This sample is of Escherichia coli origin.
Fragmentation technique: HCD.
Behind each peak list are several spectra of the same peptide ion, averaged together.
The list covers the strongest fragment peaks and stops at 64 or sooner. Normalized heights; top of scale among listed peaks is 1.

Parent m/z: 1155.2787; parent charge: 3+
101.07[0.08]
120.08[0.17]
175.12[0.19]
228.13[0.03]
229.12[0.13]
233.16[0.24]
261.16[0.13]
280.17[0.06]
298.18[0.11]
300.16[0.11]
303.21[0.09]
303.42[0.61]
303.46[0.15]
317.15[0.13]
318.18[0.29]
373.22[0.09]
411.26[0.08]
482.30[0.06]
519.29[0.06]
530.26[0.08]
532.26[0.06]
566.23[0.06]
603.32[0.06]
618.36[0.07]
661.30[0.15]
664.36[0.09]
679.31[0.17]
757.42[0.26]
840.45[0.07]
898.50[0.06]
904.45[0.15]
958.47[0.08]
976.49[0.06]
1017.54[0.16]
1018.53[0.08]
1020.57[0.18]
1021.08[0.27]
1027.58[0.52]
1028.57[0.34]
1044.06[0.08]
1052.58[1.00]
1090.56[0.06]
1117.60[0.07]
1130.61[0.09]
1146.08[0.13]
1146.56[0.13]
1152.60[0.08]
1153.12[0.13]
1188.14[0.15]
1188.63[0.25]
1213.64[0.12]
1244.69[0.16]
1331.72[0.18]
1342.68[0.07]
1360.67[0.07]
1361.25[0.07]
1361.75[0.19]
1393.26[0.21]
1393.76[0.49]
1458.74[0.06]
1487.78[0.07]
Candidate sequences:
1) FIGMTEPSIIAAEPPNPLVNELIIM(+15.99)PDIEKR - high, 90%
Molecular formula: C156H255N37O47S2
Source protein: Pyrimidine/purine nucleotide 5'-monophosphate nucleosidase (ppnN, P0ADR8)
Location: 211-241
Species: Escherichia coli
Residues the ladder does not order: F1-I2, M4-E6, P7-I9, A12-E13, P14-N16, P17-L22, P26-E29
Assignments: 120.08 = F immonium; 175.12 = y1; 229.12 = internal-DI; 233.16 = a2; 261.16 = b2; 280.17 = internal-PSI-H2O; 298.18 = internal-PSI; 303.21 = y2; 318.18 = b3; 411.26 = internal-PSII; 482.30 = internal-PSIIA; 519.29 = internal-PPNPL; 532.26 = b5-H2O; 618.36 = internal-PPNPLV; 661.30 = b6-H2O; 679.31 = b6; 757.42 = y6; 840.45 = y7-CH4SO; 898.50 = y15++; 904.45 = y7; 958.47 = b9-H2O; 976.49 = b9; 1017.54 = y8; 1018.53 = y8 M+1; 1020.57 = y18-CH4SO++; 1021.08 = y18-CH4SO++ M+1; 1044.06 = y18-NH3++; 1052.58 = y18++; 1130.61 = y9; 1152.60 = y20++; 1153.12 = y20++ M+1; 1188.14 = y21++; 1188.63 = y21++ M+1; 1213.64 = b12-H2O; 1244.69 = y22++; 1342.68 = b13-H2O; 1360.67 = b13; 1361.25 = y25-CH4SO++; 1361.75 = y25-CH4SO++ M+1; 1393.26 = y25++; 1393.76 = y25++ M+1